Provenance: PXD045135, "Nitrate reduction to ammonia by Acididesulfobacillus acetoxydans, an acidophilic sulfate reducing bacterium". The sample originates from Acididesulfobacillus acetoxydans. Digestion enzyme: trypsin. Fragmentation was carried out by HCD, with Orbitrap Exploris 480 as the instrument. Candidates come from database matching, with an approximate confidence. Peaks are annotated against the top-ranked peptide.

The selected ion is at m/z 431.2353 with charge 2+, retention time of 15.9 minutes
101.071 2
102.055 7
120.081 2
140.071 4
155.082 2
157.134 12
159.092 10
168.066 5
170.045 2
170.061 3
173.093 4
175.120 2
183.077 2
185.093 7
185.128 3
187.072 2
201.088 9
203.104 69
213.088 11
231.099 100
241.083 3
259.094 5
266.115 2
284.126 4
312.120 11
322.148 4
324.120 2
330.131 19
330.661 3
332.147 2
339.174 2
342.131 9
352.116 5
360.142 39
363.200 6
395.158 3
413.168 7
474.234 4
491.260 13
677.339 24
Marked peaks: 175.120 is y1 +R, 363.200 is y3 +TS, 491.260 is y4 +Q, 677.339 is y5 +W, 339.174 is y5++, 185.128 is b2 +AL, 474.234 is y4-NH3, 330.661 is y5-NH3++, 157.134 is a2, 101.071 is immonium Q, 159.092 is immonium W
Proposed peptide: ALWQTSR (confidence 0.95)
Molecular formula: C38H60N12O11; Theoretical neutral mass: 860.4505 Da; Intensity explained: 19%; Bonds covered: 4 of 6; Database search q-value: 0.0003; Species: Acididesulfobacillus acetoxydans; Measured neutral mass: 860.456 Da